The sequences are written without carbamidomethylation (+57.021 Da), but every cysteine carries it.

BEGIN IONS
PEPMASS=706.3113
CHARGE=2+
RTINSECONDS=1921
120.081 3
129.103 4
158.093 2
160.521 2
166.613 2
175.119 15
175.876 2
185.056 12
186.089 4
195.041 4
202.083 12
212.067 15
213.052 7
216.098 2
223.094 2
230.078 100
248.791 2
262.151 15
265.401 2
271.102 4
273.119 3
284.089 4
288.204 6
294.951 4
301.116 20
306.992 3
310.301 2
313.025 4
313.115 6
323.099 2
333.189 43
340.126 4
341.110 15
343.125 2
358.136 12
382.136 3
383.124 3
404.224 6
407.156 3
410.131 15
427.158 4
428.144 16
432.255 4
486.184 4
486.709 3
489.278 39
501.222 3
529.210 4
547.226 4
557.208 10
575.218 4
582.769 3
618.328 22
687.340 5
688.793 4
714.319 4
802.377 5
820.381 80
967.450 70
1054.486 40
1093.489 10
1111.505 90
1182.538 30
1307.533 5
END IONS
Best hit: NN(+0.98)AGSFDSEGVASR
Assignment confidence: 0.85
Other possibilities: N(+0.98)NAGSFDSEGVASR (prob. 0.10)
The site of the modification is ambiguous.
Mods: deamidation on N2
Molecular formula: C56H86N18O25
Explained intensity: 83%
Cleavages seen: 11 of 13
Source protein: Protein cordon-bleu (COBL, O75128)
Protein's organism: Homo sapiens
Observed mass: 1410.608 Da
Residues the ladder does not order: N1-N2, D7-S8
Assigned peaks (top candidate):
175.119 → y1
262.151 → y2
333.189 → y3
432.255 → y4
489.278 → y5
618.328 → y6
820.381 → y8
967.450 → y9
1054.486 → y10
1111.505 → y11
1182.538 → y12
230.078 → b2
301.116 → b3
358.136 → b4
158.093 → y1-NH3
687.340 → y7-H2O
802.377 → y8-H2O
1093.489 → y11-H2O
582.769 → y12-H2O^2+
212.067 → b2-H2O
213.052 → b2-NH3
284.089 → b3-NH3
340.126 → b4-H2O
341.110 → b4-NH3
427.158 → b5-H2O
428.144 → b5-NH3
202.083 → a2
273.119 → a3
216.098 → internal AGS
407.156 → internal GSFD
120.081 → Imm-F

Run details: Sample organism: Homo sapiens. Fragmentation method: HCD.